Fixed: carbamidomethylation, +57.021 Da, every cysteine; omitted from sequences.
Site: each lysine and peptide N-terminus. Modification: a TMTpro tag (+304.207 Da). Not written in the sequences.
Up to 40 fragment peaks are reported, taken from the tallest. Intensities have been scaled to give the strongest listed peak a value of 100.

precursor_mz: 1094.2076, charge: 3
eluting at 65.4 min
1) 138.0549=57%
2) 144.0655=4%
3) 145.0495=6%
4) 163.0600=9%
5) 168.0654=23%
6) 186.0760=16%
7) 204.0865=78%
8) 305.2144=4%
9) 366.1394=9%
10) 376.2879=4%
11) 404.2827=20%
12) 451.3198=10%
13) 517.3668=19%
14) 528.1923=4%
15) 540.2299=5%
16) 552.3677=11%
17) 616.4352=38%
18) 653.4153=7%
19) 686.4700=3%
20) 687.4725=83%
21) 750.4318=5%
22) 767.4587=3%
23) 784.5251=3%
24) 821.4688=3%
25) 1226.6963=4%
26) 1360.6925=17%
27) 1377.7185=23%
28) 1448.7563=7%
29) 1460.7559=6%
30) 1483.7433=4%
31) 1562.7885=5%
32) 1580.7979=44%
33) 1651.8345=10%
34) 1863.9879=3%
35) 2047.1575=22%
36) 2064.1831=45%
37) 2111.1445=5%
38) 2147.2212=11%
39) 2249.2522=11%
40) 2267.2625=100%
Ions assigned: 451.3198 [y1+] | 552.3677 [y2+] | 653.4153 [y3+] | 767.4587 [y4+] | 1377.7185 [y10+] | 1448.7563 [y11+] | 404.2827 [b1+] | 517.3668 [b2+] | 616.4352 [b3+] | 687.4725 [b4+] | 784.5251 [b5+] | 1226.6963 [b9+] | 750.4318 [y4-NH3+] | 821.4688 [y5-NH3+] | 1360.6925 [y10-NH3+] | 376.2879 [a1+] | 138.0549 [HexNAc fragment oxonium] | 144.0655 [HexNAc fragment oxonium] | 168.0654 [HexNAc-2H2O oxonium] | 186.0760 [HexNAc-H2O oxonium] | 204.0865 [HexNAc oxonium] | 366.1394 [HexHexNAc oxonium] | 528.1923 [Hex2HexNAc oxonium] | 2064.1831 [Y0+] | 2267.2625 [Y1+] | 540.2299 [PPSEE internal] | 305.2144 [whole tag]
Rank 1: VLVAPPSEEAN[+1216.4229]TTK
Confidence: 90%
Modifications: an N-glycan of composition HexNAc2Hex5 on N11
Elemental formula: C125[13C]14H232N20[15N]4O64
Matched intensity: 81%
Neutral mass: 3279.601 Da

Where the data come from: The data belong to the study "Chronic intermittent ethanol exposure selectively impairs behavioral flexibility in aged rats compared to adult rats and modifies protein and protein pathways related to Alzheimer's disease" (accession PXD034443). The specimen is from Rattus norvegicus. The digest was prepared with trypsin. Acquisition instrument: Q Exactive HF.